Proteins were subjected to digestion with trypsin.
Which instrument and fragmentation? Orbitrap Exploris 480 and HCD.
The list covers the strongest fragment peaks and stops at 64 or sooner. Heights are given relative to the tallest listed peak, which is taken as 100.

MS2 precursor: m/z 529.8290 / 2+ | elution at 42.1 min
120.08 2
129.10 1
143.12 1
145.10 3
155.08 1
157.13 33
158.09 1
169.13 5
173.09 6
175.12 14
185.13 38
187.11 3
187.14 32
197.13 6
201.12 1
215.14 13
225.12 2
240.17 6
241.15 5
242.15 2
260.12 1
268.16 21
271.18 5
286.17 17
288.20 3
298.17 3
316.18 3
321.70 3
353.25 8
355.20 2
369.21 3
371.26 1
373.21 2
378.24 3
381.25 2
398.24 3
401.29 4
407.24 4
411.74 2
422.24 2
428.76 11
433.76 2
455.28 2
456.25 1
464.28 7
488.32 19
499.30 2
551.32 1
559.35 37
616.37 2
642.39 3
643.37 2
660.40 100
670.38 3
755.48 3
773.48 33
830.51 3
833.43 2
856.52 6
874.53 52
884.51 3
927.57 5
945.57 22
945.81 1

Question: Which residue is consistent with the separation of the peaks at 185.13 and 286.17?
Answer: Difference 101.04, in line with threonine (T) (residue mass 101.05).

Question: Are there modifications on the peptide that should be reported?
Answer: No modification to report.

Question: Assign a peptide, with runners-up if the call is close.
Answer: LATLTASILR
Match probability: 0.99

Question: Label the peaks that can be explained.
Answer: int AT-CO 145.10, int AT-H2O 155.08, a2 157.13, y1-NH3 158.09, int AT 173.09, y1 175.12, b2 185.13, int TL-CO 187.14, int TL-H2O 197.13, int SI 201.12, int TL 215.14, int TAS 260.12, b3-H2O 268.16, y2-NH3 271.18, b3 286.17, y2 288.20, int TLT-H2O 298.17, int TLT 316.18, y6-H2O^2 321.70, int LTAS 373.21, y7-H2O^2 378.24, b4-H2O 381.25, y3 401.29, y8-H2O^2 428.76, y9-H2O^2 464.28, y4 488.32, y5 559.35, y6-H2O 642.39, y6-NH3 643.37, y6 660.40, y7-H2O 755.48, y7 773.48, y8-H2O 856.52, y8 874.53, y9-H2O 927.57, y9 945.57

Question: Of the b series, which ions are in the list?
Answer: b2 and b3.

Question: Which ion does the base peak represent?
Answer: What appears at m/z 660.40 is y6, namely the last 6 residues (TASILR), charge 1+.

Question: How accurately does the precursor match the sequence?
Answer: theoretical_mz=529.8320; error=-5.8 ppm.

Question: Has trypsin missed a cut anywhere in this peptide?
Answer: None.